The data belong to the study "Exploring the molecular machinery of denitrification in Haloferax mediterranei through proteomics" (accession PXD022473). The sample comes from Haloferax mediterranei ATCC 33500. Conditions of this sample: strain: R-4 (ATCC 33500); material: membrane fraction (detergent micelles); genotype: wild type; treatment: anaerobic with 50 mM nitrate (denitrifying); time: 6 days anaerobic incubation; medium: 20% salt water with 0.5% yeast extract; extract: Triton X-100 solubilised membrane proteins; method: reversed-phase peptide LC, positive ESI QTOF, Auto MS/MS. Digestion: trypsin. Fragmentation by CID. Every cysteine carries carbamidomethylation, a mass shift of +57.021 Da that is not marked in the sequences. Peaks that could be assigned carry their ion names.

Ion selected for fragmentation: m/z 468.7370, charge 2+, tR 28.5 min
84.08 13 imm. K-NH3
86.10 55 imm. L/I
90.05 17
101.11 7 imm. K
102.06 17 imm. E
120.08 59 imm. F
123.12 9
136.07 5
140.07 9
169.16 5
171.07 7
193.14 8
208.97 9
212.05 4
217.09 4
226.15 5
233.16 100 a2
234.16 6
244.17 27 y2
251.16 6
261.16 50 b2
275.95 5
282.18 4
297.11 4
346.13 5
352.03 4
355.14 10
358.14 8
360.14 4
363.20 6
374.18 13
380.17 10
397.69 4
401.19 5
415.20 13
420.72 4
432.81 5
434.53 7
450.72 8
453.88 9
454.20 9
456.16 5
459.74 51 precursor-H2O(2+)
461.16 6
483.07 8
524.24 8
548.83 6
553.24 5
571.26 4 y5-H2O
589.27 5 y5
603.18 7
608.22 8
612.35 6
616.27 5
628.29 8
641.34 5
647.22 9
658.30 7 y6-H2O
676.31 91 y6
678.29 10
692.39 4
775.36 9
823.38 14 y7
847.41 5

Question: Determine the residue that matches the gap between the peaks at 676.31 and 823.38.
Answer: Measured gap 147.07 versus residue mass 147.07: a match to phenylalanine (F).

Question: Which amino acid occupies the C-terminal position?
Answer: Lysine, K.

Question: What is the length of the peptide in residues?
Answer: A total of 8 residues.

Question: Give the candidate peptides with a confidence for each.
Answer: LFSESEPK
Reliability: 0.90

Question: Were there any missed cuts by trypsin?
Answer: No, none.